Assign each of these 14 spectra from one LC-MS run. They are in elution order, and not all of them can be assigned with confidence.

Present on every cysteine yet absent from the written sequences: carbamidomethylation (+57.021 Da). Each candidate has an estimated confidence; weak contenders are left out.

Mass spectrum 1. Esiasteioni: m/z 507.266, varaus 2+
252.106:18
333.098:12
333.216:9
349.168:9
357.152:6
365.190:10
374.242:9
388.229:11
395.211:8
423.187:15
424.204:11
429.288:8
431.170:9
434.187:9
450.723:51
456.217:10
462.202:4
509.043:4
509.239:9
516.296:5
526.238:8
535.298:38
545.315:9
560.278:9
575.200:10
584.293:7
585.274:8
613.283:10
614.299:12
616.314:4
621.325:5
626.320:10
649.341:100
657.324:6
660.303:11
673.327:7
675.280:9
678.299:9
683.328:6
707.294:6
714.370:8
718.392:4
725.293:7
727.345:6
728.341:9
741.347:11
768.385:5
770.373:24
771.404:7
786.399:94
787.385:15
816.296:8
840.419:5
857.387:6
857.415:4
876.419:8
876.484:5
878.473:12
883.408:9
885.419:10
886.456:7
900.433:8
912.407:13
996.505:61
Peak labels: 388.229 y3 +NVR; 535.298 y4 +F; 649.341 y5 +N; 786.399 y6 +H; 900.433 y7 +N; 450.723 y7++; 365.190 b3 +LNH; 883.408 y7-NH3; 462.202 b4-NH3
Possible sequences:
1. LNHNFNVR (confidence 0.99)

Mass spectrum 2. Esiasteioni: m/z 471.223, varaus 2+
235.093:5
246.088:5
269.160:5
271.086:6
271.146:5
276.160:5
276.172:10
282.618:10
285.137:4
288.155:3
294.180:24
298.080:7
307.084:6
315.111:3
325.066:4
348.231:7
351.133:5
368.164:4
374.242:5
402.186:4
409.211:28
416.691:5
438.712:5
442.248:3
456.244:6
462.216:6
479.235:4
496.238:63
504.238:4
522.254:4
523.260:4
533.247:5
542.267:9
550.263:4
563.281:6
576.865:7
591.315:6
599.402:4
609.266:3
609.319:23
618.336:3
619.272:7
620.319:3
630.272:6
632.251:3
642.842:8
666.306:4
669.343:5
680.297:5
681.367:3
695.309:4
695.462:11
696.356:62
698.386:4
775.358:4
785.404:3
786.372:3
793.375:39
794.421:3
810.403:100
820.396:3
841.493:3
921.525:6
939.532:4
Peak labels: 294.180 y2 +FK; 409.211 y3 +D; 496.238 y4 +S; 609.319 y5 +L; 696.356 y6 +S; 810.403 y7 +N; 246.088 b2 +MN; 533.247 b5 +SLS; 276.172 y2-H2O; 591.315 y5-H2O; 793.375 y7-NH3; 315.111 b3-H2O; 462.216 p-H2O++; 288.155 SLS internal
Possible sequences:
1. MNSLSDFK (confidence 0.99)

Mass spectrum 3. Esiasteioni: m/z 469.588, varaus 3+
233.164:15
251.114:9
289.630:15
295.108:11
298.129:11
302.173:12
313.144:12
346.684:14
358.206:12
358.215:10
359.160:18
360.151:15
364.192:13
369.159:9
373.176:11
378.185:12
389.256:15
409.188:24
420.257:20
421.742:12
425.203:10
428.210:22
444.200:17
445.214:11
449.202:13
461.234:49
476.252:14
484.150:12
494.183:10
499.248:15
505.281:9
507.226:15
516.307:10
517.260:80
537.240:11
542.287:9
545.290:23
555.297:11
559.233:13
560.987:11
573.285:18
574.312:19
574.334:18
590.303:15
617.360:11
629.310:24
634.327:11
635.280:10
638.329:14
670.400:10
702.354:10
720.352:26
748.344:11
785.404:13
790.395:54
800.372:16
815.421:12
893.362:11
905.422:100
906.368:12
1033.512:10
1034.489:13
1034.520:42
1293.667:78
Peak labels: 461.234 y4; 574.312 y5 +I; 790.395 y7 +SE; 905.422 y8 +D; 1033.512 y9 +K; 517.260 y9++; 1293.667 y11 +FL; 617.360 b5; 638.329 y11-H2O++; 815.421 b7-H2O; 233.164 a2; 389.256 FLK internal; 428.210 INEA internal
Possible sequences:
1. IFLKDSEINEAK (confidence 0.99)

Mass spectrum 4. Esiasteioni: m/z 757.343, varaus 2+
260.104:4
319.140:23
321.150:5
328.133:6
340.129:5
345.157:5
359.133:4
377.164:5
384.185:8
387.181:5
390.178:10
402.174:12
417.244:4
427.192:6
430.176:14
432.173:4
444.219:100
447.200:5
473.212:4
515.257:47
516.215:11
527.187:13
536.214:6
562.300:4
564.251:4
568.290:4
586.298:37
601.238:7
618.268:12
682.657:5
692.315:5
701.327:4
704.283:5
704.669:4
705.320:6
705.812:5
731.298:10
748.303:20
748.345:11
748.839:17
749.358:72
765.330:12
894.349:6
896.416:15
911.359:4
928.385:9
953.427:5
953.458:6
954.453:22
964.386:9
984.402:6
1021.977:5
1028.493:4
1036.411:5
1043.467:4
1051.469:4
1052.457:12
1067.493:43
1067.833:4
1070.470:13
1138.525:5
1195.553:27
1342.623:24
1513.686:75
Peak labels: 444.219 y4; 515.257 y5 +A; 586.298 y6 +A; 749.358 y7 +Y; 896.416 y8 +F; 953.458 y9 +G; 1067.493 y10 +N; 1138.525 y11 +A; 1195.553 y12 +G; 1342.623 y13 +F; 319.140 b3 +NGF; 447.200 b5 +GA; 618.268 b7 +NG; 765.330 b8 +F; 928.385 b9 +Y; 1070.470 b11 +AA; 427.192 y4-NH3; 568.290 y6-H2O; 359.133 b4-NH3; 430.176 b5-NH3; 601.238 b7-NH3; 748.303 b8-NH3; 911.359 b9-NH3; 1052.457 b11-H2O; 748.345 p-H2O++; 748.839 p-NH3++; 1513.686 p; 390.178 FGAN internal
Possible sequences:
1. NGFGANGFYAAPGDR (confidence 0.99)

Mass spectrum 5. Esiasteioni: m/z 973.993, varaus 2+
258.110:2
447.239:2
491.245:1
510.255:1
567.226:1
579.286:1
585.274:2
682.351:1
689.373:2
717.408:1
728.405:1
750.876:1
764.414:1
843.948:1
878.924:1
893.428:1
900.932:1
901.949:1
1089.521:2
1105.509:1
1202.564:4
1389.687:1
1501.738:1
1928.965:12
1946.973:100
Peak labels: 447.239 y3 +NWK; 689.373 y5 +NK; 1202.564 y9; 764.414 y12++ +VLL; 750.876 b14++; 900.932 b16++ +NW; 1946.973 p
Possible sequences:
1. SSSASVLLNHDFNKNWK (confidence 0.90)

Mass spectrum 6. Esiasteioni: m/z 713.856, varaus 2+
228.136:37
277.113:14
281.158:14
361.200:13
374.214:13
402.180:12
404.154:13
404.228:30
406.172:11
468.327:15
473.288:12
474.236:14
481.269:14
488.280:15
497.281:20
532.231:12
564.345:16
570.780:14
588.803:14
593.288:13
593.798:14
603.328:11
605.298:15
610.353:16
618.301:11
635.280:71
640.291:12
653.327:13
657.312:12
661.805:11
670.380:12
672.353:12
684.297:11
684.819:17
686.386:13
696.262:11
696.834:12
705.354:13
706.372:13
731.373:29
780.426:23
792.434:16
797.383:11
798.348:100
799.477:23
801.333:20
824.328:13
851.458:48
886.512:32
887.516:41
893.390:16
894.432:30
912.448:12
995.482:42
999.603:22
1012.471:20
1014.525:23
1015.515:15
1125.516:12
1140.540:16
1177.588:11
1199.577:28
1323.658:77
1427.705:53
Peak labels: 473.288 y4; 731.373 y6 +EE; 894.432 y7 +Y; 995.482 y8 +T; 1199.577 y10 +GF; 657.312 y11++ +N; 228.136 b2 +IN; 1125.516 y9-NH3; 705.354 p-NH3++
Possible sequences:
1. INGFTYEEIANR (confidence 0.99)

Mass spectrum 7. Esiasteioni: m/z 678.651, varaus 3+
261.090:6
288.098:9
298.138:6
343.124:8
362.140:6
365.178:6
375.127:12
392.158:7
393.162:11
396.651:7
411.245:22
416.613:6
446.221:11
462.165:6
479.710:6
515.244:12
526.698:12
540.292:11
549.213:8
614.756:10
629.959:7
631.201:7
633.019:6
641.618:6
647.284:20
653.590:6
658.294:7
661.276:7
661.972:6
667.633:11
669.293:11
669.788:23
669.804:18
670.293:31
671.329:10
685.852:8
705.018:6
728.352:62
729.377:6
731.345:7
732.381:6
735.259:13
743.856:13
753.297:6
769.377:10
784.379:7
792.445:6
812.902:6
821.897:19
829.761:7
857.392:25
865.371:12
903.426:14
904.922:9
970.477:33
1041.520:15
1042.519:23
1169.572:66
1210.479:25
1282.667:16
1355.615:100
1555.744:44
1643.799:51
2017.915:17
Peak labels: 411.245 y3 +HVR; 540.292 y4 +E; 671.329 y5 +M; 728.352 y6 +G; 857.392 y7 +E; 970.477 y8 +L; 1041.520 y9 +A; 1169.572 y10 +Q; 1282.667 y11 +I; 1555.744 y14 +ADS; 821.897 y15++ +S; 903.426 y16++ +Y; 392.158 b3 +NNY; 865.371 b8; 769.377 y14-H2O++; 812.902 y15-H2O++; 375.127 b3-NH3; 462.165 b4-NH3; 735.259 b7-NH3; 261.090 ME internal
Possible sequences:
1. NNYSADSIQALEGMEHVR (confidence 0.99)

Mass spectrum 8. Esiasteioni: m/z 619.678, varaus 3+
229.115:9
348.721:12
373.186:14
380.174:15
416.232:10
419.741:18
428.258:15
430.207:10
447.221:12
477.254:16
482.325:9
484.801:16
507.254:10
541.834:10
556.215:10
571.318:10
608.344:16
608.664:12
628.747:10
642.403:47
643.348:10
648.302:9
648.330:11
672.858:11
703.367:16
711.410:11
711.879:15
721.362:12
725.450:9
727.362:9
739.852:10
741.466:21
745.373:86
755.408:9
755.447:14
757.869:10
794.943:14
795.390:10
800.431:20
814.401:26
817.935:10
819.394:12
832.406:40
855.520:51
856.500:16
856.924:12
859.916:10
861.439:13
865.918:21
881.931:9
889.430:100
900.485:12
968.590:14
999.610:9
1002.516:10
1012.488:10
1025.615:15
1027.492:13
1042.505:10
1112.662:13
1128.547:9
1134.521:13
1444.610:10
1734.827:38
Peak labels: 648.330 y6; 745.373 y7 +P; 373.186 y7++; 832.406 y8 +S; 889.430 y9 +G; 1002.516 y10 +L; 416.232 b4; 642.403 b6 +LL; 741.466 b7 +V; 855.520 b8 +N; 428.258 b8++; 968.590 b9 +L; 484.801 b9++; 1025.615 b10 +G; 1112.662 b11 +S; 727.362 y7-H2O; 814.401 y8-H2O; 419.741 b8-NH3++
Possible sequences:
1. MKGVLLVNLGSPDSPTTK (confidence 0.90)

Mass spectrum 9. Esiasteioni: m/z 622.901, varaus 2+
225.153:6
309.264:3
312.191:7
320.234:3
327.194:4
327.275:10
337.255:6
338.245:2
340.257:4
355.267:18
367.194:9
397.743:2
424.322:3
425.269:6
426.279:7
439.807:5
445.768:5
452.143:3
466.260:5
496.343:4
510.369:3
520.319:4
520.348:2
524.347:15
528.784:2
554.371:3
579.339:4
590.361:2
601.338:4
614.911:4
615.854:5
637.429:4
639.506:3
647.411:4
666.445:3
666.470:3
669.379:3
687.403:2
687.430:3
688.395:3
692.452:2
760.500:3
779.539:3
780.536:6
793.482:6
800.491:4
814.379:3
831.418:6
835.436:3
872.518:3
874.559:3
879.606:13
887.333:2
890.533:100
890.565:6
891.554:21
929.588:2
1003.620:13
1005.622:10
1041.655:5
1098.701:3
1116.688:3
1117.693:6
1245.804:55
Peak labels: 367.194 y3 +YGK; 466.260 y4 +V; 579.339 y5 +L; 793.482 y7 +TL; 890.533 y8 +P; 445.768 y8++; 1003.620 y9 +I; 1116.688 y10 +L; 355.267 b3 +KLI; 666.445 b6 +PTL; 779.539 b7 +L; 439.807 b8++ +V; 1041.655 b9 +Y; 1098.701 b10 +G; 872.518 y8-H2O; 337.255 b3-H2O; 338.245 b3-NH3; 327.275 a3; 312.191 IPT internal; 687.403 PTLLVY internal
Possible sequences:
1. KLIPTLLVYGK (confidence 0.99)

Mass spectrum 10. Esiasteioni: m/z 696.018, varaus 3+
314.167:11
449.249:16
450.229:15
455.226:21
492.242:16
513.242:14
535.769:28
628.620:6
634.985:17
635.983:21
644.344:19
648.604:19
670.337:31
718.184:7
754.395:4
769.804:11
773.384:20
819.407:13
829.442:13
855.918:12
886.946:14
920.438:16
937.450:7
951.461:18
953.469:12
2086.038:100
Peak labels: 670.337 y6; 886.946 y15++; 951.461 y16++ +E; 314.167 b3 +IAE; 855.918 b14++; 773.384 b13-H2O++; 2086.038 p
Possible sequences:
1. IAETEKYPHVTFFFSGGR (confidence 0.60)

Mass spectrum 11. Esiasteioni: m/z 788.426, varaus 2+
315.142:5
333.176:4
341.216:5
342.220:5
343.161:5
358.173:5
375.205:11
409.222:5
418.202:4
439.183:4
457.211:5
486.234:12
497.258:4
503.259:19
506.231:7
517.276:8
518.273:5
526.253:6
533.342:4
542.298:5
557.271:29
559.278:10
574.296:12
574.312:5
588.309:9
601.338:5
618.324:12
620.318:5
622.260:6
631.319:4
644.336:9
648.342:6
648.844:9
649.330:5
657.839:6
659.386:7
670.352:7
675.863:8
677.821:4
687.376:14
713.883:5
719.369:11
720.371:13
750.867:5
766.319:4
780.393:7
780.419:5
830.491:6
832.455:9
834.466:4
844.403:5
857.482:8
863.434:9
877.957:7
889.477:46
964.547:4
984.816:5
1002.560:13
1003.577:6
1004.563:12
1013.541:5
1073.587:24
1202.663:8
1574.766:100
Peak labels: 618.324 y5; 719.369 y6 +T; 832.455 y7 +I; 889.477 y8 +G; 1002.560 y9 +L; 1073.587 y10 +A; 601.338 y11++ +Q; 375.205 b3 +QVF; 503.259 b4 +Q; 574.296 b5 +A; 687.376 b6 +L; 857.482 b8 +GI; 358.173 b3-NH3; 486.234 b4-NH3; 557.271 b5-NH3; 670.352 b6-NH3; 659.386 a6
Possible sequences:
1. QVFQALGITENTVR (confidence 0.99)

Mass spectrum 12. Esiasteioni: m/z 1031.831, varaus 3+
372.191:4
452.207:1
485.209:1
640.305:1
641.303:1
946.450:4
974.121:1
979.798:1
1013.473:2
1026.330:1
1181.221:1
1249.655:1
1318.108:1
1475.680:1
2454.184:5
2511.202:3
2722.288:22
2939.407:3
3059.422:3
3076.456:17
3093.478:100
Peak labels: 1249.655 y11; 1013.473 y17++; 2454.184 y21; 2511.202 y22 +G; 2722.288 y24 +PN; 979.798 y26+++ +TN; 372.191 b4; 640.305 b7 +PNG; 3093.478 p
Possible sequences:
1. GVTNPNGPAFLMYEHTDGLNYINTEVAR (confidence 0.60)

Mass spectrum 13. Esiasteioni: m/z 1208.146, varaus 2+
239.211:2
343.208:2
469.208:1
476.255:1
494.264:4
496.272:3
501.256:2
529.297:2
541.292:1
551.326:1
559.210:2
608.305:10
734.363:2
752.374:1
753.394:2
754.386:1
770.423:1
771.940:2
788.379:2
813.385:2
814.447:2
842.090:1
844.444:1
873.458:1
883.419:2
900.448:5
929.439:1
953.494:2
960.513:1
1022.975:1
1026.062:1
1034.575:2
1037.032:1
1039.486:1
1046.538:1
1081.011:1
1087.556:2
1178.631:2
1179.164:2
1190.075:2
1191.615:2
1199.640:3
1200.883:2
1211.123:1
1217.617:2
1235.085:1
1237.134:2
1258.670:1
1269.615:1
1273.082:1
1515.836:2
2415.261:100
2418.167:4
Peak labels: 494.264 y4; 608.305 y5 +N; 1515.836 y13; 1087.556 y19++; 541.292 b5; 900.448 b8 +LDM; 476.255 y4-H2O; 752.374 b7-NH3; 883.419 b8-NH3; 1199.640 p-NH3++; 2415.261 p
Possible sequences:
1. QLADLLDMPQSQLQLLNPSYK (confidence 0.65)
2. QLADLLDMPQSQIQLLNPSYK (confidence 0.25)
These differ only by I and L, which have the same mass.

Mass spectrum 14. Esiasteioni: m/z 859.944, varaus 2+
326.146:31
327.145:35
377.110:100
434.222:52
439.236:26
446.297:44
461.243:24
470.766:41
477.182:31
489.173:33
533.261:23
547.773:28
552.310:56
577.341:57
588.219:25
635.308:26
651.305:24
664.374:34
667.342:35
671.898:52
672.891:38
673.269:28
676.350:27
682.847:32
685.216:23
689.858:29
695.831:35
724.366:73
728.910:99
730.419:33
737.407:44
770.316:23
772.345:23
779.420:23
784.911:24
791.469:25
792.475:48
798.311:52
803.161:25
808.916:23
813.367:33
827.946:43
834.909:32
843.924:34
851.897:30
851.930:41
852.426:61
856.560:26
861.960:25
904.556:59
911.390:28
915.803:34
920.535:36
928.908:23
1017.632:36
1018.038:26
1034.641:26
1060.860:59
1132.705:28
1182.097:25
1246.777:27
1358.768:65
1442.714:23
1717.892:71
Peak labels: 446.297 y4; 577.341 y5 +M; 791.469 y7 +TL; 904.556 y8 +I; 1017.632 y9 +I; 671.898 y12++ +PNN; 728.910 y13++ +N; 377.110 b3 +DM(+15.99)N; 588.219 b5 +PN; 685.216 b6-NH3; 798.311 b7-NH3; 911.390 b8-NH3; 827.946 p-CH4SO++; 326.146 NPN internal; 552.310 PNNII internal
Possible sequences:
1. DM(+15.99)NPNNIITLMSVLK (confidence 0.99)

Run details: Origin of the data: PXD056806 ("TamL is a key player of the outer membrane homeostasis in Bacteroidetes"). Sample from Flavobacterium johnsoniae. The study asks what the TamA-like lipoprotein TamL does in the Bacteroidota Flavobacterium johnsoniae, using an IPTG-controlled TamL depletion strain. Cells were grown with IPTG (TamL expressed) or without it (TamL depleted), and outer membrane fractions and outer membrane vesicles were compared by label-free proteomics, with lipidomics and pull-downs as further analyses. Outer membrane or OMV proteins digested by FASP with trypsin; nanoLC (C18 Aurora 25 cm, 60 min gradient) on timsTOF Pro with DDA-PASEF. Conditions of this sample: medium: CYE medium. Enzymatic digestion was performed using trypsin. Run on timsTOF Pro.